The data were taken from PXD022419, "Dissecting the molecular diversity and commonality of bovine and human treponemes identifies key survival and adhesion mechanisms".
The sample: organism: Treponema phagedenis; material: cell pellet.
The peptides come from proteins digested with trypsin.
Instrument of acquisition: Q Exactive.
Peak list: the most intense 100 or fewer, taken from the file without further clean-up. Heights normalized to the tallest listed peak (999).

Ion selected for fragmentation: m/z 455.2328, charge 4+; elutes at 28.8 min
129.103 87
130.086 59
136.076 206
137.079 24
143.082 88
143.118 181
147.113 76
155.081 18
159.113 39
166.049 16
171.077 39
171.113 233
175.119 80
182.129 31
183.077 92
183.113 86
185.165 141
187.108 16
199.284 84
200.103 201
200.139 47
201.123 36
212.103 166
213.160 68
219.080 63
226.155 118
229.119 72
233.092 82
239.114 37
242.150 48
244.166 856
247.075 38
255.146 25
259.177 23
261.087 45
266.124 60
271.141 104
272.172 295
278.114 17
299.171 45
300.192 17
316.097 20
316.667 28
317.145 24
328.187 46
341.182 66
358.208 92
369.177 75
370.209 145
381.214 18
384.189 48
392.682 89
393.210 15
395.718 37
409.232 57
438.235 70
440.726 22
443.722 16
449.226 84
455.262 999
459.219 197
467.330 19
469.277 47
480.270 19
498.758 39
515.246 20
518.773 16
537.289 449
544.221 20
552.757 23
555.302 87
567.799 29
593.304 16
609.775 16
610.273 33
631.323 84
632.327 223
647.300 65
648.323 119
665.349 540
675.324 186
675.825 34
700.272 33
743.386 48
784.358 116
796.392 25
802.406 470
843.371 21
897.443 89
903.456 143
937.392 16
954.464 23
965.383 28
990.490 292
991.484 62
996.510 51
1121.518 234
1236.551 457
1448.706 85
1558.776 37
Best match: VAAQVIDMSTHQGAHPR (confidence 99%)
Matched intensity: 50%
Bond coverage: 15 of 16
Matched peaks: 175.119 -> y1, 272.172 -> y2, 409.232 -> y3, 480.270 -> y4, 537.289 -> y5, 665.349 -> y6, 802.406 -> y7, 903.456 -> y8, 990.490 -> y9, 1121.518 -> y10, 1236.551 -> y11, 675.324 -> y12²⁺, 1448.706 -> y13, 171.113 -> b2, 242.150 -> b3, 370.209 -> b4, 469.277 -> b5, 255.146 -> y2-NH3, 648.323 -> y6-NH3, 443.722 -> y8-NH3²⁺, 552.757 -> y10-NH3²⁺, 609.775 -> y11-H2O²⁺, 610.273 -> y11-NH3²⁺, 897.443 -> b9-H2O, 143.118 -> a2, 143.082 -> int AA, 185.165 -> int VI-CO, 200.103 -> int AQ, 201.123 -> int ID-CO, 213.160 -> int VI, 219.080 -> int MS, 229.119 -> int ID, 239.114 -> int TH, 247.075 -> int DM, 266.124 -> int HQ, 271.141 -> int AAQ, 299.171 -> int AQV, 328.187 -> int VID, 675.825 -> y12²⁺+i